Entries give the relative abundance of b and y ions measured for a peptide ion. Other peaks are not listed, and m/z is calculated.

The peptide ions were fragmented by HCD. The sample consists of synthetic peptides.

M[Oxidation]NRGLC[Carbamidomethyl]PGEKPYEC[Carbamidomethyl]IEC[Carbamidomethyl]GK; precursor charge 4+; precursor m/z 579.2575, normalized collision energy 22
(147.11,1) <y1>
(204.13,1) <y2>
(238.11,1) <b4 2+>
(262.09,1) <b2>
(294.65,6) <b5 2+>
(364.16,2) <y3>
(374.67,54) <b6 2+>
(383.66,2) <y6 2+>
(418.19,1) <b3>
(423.19,2) <b7 2+>
(448.19,1) <y7 2+>
(451.70,1) <b8 2+>
(475.21,2) <b4>
(493.21,7) <y4>
(516.22,1) <b9 2+>
(516.90,2) <b13 3+>
(522.90,35) <y13 3+>
(570.25,3) <b14 3+>
(576.25,10) <y14 3+>
(580.27,16) <b10 2+>
(588.29,11) <b5>
(606.29,4) <y5>
(642.29,1) <y10 2+>
(650.96,1) <b16 3+>
(684.98,1) <y17 3+>
(706.81,2) <y11 2+>
(710.33,1) <b12 2+>
(735.32,6) <y12 2+>
(748.32,11) <b6>
(766.32,3) <y6>
(774.85,5) <b13 2+>
(783.85,100) <y13 2+>
(854.87,3) <b14 2+>
(863.87,4) <y14 2+>
(895.36,1) <y7>
(911.41,1) <b15 2+>
(1031.44,1) <b9>
(1155.48,2) <y9>

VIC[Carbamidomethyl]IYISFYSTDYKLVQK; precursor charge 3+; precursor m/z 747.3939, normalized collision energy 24
(147.11,10) <y1>
(213.16,34) <b2>
(275.17,6) <y2>
(373.19,28) <b3>
(486.27,4) <b4>
(541.30,4) <y9 2+>
(649.34,10) <b5>
(696.36,7) <y11 2+>
(739.88,33) <y12 2+>
(778.48,6) <y6>
(796.42,23) <y13 2+>
(877.43,5) <b14 2+>
(877.95,54) <y14 2+>
(934.50,32) <y15 2+>
(1014.51,100) <y16 2+>
(1071.05,6) <y17 2+>
(1081.59,6) <y9>
(1244.65,6) <y10>
(1478.75,7) <y12>

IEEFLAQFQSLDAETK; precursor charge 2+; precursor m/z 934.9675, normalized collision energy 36
(147.11,8) <y1>
(243.13,100) <b2>
(248.16,36) <y2>
(372.18,73) <b3>
(377.20,11) <y3>
(448.24,41) <y4>
(519.24,22) <b4>
(563.27,36) <y5>
(632.33,3) <b5>
(676.35,18) <y6>
(703.37,3) <b6>
(763.38,41) <y7>
(831.42,1) <b7>
(891.44,14) <y8>
(1038.51,35) <y9>
(1166.57,13) <y10>
(1237.61,31) <y11>
(1350.69,7) <y12>
(1497.76,1) <y13>

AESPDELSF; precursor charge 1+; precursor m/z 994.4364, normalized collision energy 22
(201.09,1) <b2>
(253.12,1) <y2>
(288.12,2) <b3>
(366.20,1) <y3>
(385.17,1) <b4>
(495.24,2) <y4>
(500.20,4) <b5>
(610.27,1) <y5>
(629.24,29) <b6>
(707.32,59) <y6>
(742.33,100) <b7>
(794.36,38) <y7>
(829.36,47) <b8>
(923.40,1) <y8>

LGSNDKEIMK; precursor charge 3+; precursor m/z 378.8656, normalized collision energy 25
(147.11,14) <y1>
(171.11,3) <b2>
(258.14,2) <b3>
(278.15,8) <y2>
(382.20,1) <y6 2+>
(391.24,4) <y3>
(439.23,6) <y7 2+>
(482.74,14) <y8 2+>
(487.21,1) <b5>
(494.74,1) <b9 2+>
(511.25,100) <y9 2+>
(520.28,3) <y4>
(648.37,4) <y5>
(744.35,7) <b7>
(763.40,4) <y6>
(857.44,1) <b8>
(877.44,3) <y7>

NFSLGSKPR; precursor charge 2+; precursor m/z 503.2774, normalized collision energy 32
(175.12,6) <y1>
(262.12,37) <b2>
(272.17,12) <y2>
(272.66,3) <y5 2+>
(329.21,7) <y6 2+>
(349.15,29) <b3>
(372.72,21) <y7 2+>
(400.27,4) <y3>
(416.22,1) <b8 2+>
(446.26,22) <y8 2+>
(462.23,1) <b4>
(487.30,11) <y4>
(519.26,1) <b5>
(544.32,100) <y5>
(606.29,1) <b6>
(657.40,42) <y6>
(744.44,83) <y7>

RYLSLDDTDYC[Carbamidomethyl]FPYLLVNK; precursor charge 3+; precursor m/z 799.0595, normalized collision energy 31
(147.11,15) <y1>
(217.13,7) <b3 2+>
(261.16,33) <y2>
(360.22,25) <y3>
(423.76,21) <y7 2+>
(433.26,17) <b3>
(473.31,21) <y4>
(497.29,11) <y8 2+>
(520.29,5) <b4>
(540.25,6) <b9 2+>
(633.37,20) <b5>
(748.40,22) <b6>
(846.51,100) <y7>
(863.43,30) <b7>
(964.47,14) <b8>
(993.58,37) <y8>
(1079.50,92) <b9>
(1153.61,19) <y9>
(1242.56,21) <b10>
(1402.59,16) <b11>
(1549.66,7) <b12>

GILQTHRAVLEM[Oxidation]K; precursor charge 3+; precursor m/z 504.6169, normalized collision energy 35
(147.11,76) <y1>
(171.11,57) <b2>
(212.10,17) <y3 2+>
(284.20,13) <b3>
(294.15,40) <y2>
(403.74,8) <b7 2+>
(423.19,12) <y3>
(431.74,9) <y7 2+>
(488.79,9) <b9 2+>
(500.27,21) <y8 2+>
(536.27,23) <y4>
(550.80,56) <y9 2+>
(614.83,62) <y10 2+>
(671.37,100) <y11 2+>
(706.38,12) <y6>
(806.46,17) <b7>

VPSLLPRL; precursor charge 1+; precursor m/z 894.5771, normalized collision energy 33
(197.13,18) <b2>
(284.16,37) <b3>
(385.26,89) <y3>
(397.24,98) <b4>
(498.34,15) <y4>
(510.33,100) <b5>
(611.42,18) <y5>
(698.46,13) <y6>
(763.48,54) <b7>
(795.51,8) <y7>